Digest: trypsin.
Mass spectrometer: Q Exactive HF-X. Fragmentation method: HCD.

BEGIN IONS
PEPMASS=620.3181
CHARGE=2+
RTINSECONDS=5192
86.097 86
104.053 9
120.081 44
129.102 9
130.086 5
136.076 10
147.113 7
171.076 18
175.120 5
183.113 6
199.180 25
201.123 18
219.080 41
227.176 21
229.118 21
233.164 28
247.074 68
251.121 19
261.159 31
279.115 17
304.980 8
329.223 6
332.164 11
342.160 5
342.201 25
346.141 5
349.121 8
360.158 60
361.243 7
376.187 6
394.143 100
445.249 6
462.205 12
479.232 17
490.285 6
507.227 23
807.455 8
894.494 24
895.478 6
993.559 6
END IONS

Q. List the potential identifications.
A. DMVSGFLETIK
Estimated confidence: 99%

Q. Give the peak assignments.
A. 147.113 [y1]; 361.243 [y3]; 490.285 [y4]; 807.455 [y7]; 894.494 [y8]; 993.559 [y9]; 247.074 [b2]; 346.141 [b3]; 129.102 [y1-H2O]; 130.086 [y1-NH3]; 219.080 [a2]; 86.097 [imm L/I]; 104.053 [imm M]; 120.081 [imm F]